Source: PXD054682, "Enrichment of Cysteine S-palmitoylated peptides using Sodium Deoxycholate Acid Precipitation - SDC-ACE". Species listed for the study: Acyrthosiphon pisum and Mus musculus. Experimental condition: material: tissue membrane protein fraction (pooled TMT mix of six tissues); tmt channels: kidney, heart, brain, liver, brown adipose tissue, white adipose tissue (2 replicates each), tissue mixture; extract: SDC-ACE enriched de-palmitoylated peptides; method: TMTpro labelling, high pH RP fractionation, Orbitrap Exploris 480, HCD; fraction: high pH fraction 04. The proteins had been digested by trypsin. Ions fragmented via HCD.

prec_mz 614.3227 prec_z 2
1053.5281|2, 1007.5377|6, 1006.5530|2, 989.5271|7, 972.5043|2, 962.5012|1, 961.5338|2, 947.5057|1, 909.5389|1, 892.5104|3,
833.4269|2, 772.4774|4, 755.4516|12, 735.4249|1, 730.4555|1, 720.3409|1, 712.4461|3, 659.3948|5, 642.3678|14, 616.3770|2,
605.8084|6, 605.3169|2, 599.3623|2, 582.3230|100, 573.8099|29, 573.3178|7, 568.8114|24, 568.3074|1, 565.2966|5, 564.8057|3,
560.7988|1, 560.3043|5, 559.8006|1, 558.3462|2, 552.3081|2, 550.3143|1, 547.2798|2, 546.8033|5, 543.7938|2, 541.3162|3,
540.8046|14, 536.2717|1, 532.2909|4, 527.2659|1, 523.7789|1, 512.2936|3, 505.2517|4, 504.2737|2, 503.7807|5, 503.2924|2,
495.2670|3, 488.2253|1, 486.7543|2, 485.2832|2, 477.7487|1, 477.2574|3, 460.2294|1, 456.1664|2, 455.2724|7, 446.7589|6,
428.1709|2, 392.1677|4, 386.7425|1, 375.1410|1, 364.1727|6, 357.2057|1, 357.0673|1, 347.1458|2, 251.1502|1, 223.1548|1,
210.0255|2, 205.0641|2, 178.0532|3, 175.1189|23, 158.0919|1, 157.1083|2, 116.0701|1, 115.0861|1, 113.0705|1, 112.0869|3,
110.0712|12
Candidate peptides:
1) M[Oxidation]GNHLTNLRR: 99%
Mass error: +0.5 ppm | Bond coverage: 7 of 9 | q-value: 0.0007
Assigned peaks:
mz,ion
110.07,imm H
112.09,imm R-NH3
157.11,y(1)-H2O
158.09,y(1)-NH3
175.12,y(1)
205.06,b(2)
386.74,y(6)++
392.17,b(4)-CH4SO
428.17,a(4)
446.76,y(7)-NH3++
455.27,y(7)++
456.17,b(4)
485.28,internal TNLR
503.29,y(8)-H2O++
503.78,y(8)-NH3++
505.25,b(5)-CH4SO
512.29,y(8)++
527.27,b(9)++
532.29,y(9)-NH3++
540.80,y(9)++
541.32,y(4)-NH3
558.35,y(4)
582.32,parent-CH4SO++
605.32,parent-H2O++
605.81,parent-NH3++
642.37,y(5)-NH3
659.39,y(5)
720.34,b(7)-CH4SO
755.45,y(6)-NH3
772.48,y(6)
833.43,b(8)-CH4SO
892.51,y(7)-NH3
909.54,y(7)
989.53,b(9)-CH4SO
1006.55,y(8)-NH3
1053.53,b(9)